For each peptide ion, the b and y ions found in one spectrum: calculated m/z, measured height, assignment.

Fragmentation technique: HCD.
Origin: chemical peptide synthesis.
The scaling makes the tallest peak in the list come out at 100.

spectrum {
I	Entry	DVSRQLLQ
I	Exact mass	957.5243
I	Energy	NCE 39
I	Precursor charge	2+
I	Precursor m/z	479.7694
| mz | Relative intensity | annotation |
| --- | --- | --- |
| 147.076 | 100 | y1 |
| 215.103 | 12 | b2 |
| 260.160 | 17 | y2 |
| 293.651 | 5 | b5 2+ |
| 302.135 | 2 | b3 |
| 458.236 | 28 | b4 |
| 586.294 | 58 | b5 |
| 657.404 | 4 | y5 |
| 699.378 | 63 | b6 |
| 744.436 | 48 | y6 |
| 812.462 | 20 | b7 |
}

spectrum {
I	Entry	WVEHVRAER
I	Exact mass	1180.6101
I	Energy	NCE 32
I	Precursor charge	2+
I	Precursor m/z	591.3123
| mz | Relative intensity | annotation |
| --- | --- | --- |
| 175.119 | 100 | y1 |
| 286.155 | 23 | b2 |
| 304.162 | 5 | y2 |
| 375.199 | 17 | y3 |
| 384.217 | 77 | y6 2+ |
| 415.198 | 5 | b3 |
| 448.738 | 21 | y7 2+ |
| 498.273 | 15 | y8 2+ |
| 531.300 | 4 | y4 |
| 552.257 | 9 | b4 |
| 630.368 | 8 | y5 |
| 651.325 | 10 | b5 |
| 767.427 | 4 | y6 |
| 807.426 | 8 | b6 |
| 878.463 | 6 | b7 |
| 896.470 | 11 | y7 |
| 1007.506 | 45 | b8 |
}

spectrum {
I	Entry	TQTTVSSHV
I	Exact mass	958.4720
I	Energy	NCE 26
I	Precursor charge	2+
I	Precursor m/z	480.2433
| mz | Relative intensity | annotation |
| --- | --- | --- |
| 230.114 | 58 | b2 |
| 255.145 | 9 | y2 |
| 331.161 | 7 | b3 |
| 342.177 | 4 | y3 |
| 421.704 | 4 | b8 2+ |
| 429.209 | 17 | y4 |
| 429.719 | 2 | y8 2+ |
| 432.209 | 2 | b4 |
| 528.278 | 11 | y5 |
| 629.325 | 25 | y6 |
| 730.373 | 100 | y7 |
| 842.400 | 2 | b8 |
| 858.432 | 1 | y8 |
}

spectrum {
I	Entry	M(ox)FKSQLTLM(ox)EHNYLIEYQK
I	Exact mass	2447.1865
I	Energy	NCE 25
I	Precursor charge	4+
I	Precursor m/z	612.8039
| mz | Relative intensity | annotation |
| --- | --- | --- |
| 147.113 | 7 | y1 |
| 319.652 | 7 | b5 2+ |
| 376.194 | 13 | b6 2+ |
| 426.718 | 20 | b7 2+ |
| 438.235 | 13 | y3 |
| 532.929 | 7 | y12 3+ |
| 567.277 | 33 | y4 |
| 604.309 | 13 | y9 2+ |
| 638.297 | 33 | b5 |
| 680.361 | 53 | y5 |
| 742.348 | 40 | y11 2+ |
| 746.850 | 7 | b12 2+ |
| 751.381 | 13 | b6 |
| 767.724 | 13 | y18 3+ |
| 793.445 | 13 | y6 |
| 798.890 | 80 | y12 2+ |
| 828.381 | 27 | b13 2+ |
| 849.414 | 100 | y13 2+ |
| 884.923 | 20 | b14 2+ |
| 905.956 | 20 | y14 2+ |
}

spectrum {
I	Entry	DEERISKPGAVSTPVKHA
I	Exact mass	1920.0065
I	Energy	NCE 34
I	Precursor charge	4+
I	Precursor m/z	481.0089
| mz | Relative intensity | annotation |
| --- | --- | --- |
| 227.114 | 100 | y2 |
| 245.077 | 18 | b2 |
| 265.614 | 2 | b4 2+ |
| 276.169 | 99 | y5 2+ |
| 326.692 | 6 | y6 2+ |
| 355.209 | 61 | y3 |
| 361.852 | 1 | b10 3+ |
| 365.672 | 1 | b6 2+ |
| 370.208 | 3 | y7 2+ |
| 374.119 | 2 | b3 |
| 419.743 | 2 | y8 2+ |
| 423.886 | 1 | b12 3+ |
| 454.277 | 20 | y4 |
| 478.246 | 5 | b8 2+ |
| 483.772 | 9 | y10 2+ |
| 506.757 | 2 | b9 2+ |
| 530.221 | 17 | b4 |
| 532.298 | 22 | y11 2+ |
| 542.275 | 22 | b10 2+ |
| 551.330 | 84 | y5 |
| 559.653 | 5 | y16 3+ |
| 565.641 | 1 | b16 3+ |
| 591.809 | 17 | b11 2+ |
| 596.346 | 5 | y12 2+ |
| 602.667 | 2 | y17 3+ |
| 611.327 | 3 | b17 3+ |
| 635.325 | 15 | b12 2+ |
| 643.305 | 13 | b5 |
| 652.378 | 5 | y6 |
| 685.849 | 6 | b13 2+ |
| 730.337 | 25 | b6 |
| 739.410 | 9 | y7 |
| 783.910 | 1 | b15 2+ |
| 838.478 | 2 | y8 |
| 858.432 | 25 | b7 |
| 966.537 | 3 | y10 |
}

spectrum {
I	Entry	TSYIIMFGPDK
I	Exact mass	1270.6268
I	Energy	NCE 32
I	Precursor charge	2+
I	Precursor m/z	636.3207
| mz | Relative intensity | annotation |
| --- | --- | --- |
| 147.113 | 7 | y1 |
| 189.087 | 29 | b2 |
| 262.140 | 3 | y2 |
| 352.150 | 35 | b3 |
| 359.193 | 27 | y3 |
| 404.207 | 1 | y7 2+ |
| 416.214 | 57 | y4 |
| 465.234 | 13 | b4 |
| 542.281 | 1 | y9 2+ |
| 563.282 | 50 | y5 |
| 694.323 | 62 | y6 |
| 807.407 | 100 | y7 |
| 920.491 | 47 | y8 |
| 1083.554 | 30 | y9 |
| 1170.586 | 5 | y10 |
}

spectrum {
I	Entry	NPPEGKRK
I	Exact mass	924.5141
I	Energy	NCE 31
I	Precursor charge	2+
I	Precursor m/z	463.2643
| mz | Relative intensity | annotation |
| --- | --- | --- |
| 147.113 | 4 | y1 |
| 212.103 | 12 | b2 |
| 357.716 | 41 | y6 2+ |
| 390.212 | 2 | b7 2+ |
| 406.243 | 100 | y7 2+ |
| 488.330 | 13 | y4 |
| 617.373 | 12 | y5 |
| 714.426 | 98 | y6 |
| 811.478 | 10 | y7 |
}